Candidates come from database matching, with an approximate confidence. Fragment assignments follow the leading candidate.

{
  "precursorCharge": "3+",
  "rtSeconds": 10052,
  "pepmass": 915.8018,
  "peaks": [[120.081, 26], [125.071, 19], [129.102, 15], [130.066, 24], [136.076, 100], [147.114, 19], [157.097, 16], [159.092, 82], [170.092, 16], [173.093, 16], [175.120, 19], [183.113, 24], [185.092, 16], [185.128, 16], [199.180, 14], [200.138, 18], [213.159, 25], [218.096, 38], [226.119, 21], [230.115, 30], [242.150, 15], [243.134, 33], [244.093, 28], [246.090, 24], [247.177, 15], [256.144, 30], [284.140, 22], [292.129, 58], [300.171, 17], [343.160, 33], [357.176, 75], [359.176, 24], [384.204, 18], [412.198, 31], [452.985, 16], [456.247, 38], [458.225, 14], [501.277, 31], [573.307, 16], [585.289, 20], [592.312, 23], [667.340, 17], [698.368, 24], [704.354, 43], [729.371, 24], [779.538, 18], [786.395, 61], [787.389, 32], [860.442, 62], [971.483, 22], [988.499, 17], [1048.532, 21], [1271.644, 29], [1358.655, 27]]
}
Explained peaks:
129.102,y1-H2O
136.076,imm. Y
147.114,y1
157.097,int. GV
159.092,imm. W
185.092,int. SP
200.138,y2-H2O
213.159,int. VI
230.115,int. TQ
243.134,int. IE
244.093,int. DQ
256.144,int. PW-CO
284.140,int. PW
292.129,int. YQ
300.171,int. LW
343.160,int. DQV
357.176,b3
412.198,int. PWQ
456.247,b4
458.225,y4-NH3
585.289,y5-H2O
698.368,b6
704.354,y6
729.371,y13++
786.395,y7-NH3
860.442,y8
971.483,y9-NH3
988.499,y9
1271.644,y11
1358.655,y12
Match: IDQVIELWYQVSPWQGVTQQEAK
Match confidence: 0.90
Alternative assignments: -
PTMs: none; Elemental formula: C126H189N31O38; Calculated monoisotopic mass: 2744.3810 Da; Precursor error: +0.9 ppm; Intensity explained: 67%; Protein match: Phosphatase (PMI1021, B4ETJ3); Protein's organism: Proteus mirabilis; Precursor neutral mass: 2744.384 Da

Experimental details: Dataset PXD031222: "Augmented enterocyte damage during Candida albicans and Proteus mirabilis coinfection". The study covers Candida albicans and Proteus mirabilis HI4320. The sample: strain: HI4320; medium: KBM cell culture medium; treatment: none (unconditioned medium); time: 5 h. The digesting enzyme was trypsin. The experiment used Q Exactive HF as its mass spectrometer.